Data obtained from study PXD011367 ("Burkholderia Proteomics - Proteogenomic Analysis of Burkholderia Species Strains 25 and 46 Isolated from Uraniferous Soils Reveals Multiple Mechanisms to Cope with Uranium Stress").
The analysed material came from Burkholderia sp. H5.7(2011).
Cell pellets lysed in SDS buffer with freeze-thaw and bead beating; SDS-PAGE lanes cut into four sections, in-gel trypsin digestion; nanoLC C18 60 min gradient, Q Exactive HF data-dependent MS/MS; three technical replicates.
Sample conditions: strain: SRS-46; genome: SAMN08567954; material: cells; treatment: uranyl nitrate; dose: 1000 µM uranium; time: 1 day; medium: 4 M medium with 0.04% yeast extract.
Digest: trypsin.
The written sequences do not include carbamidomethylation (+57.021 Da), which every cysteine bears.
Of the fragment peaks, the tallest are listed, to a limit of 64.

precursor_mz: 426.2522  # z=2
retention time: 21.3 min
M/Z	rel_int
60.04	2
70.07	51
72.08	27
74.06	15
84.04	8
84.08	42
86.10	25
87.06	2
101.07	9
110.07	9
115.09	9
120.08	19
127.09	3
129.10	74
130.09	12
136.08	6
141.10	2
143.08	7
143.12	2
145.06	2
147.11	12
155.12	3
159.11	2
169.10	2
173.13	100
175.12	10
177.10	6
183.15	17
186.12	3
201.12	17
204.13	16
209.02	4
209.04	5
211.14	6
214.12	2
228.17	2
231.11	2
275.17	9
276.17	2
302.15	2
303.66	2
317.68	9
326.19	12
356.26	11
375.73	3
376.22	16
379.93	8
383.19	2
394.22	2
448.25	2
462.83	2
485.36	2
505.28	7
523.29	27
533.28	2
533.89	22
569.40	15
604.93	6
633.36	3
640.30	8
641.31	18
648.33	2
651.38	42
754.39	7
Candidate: TVKFTAGK
Certainty: 0.99
Also possible: none
Modified residues: none | Calculated monoisotopic mass: 850.4913 Da | Bonds covered: 7 of 7 | Precursor neutral mass: 850.490 Da | Order not fixed by the main ion series: none
Fragment matches:
72.08  imm(V)
74.06  a1
84.08  imm(K-NH3)
120.08  imm(F)
129.10  y1-H2O
130.09  y1-NH3
147.11  y1
173.13  a2
186.12  y2-H2O
201.12  b2
204.13  y2
228.17  int. VK
275.17  y3
276.17  int. KF
317.68  y6-NH3^2
326.19  y6^2
375.73  y7^2
376.22  y4
505.28  y5-H2O
523.29  y5
651.38  y6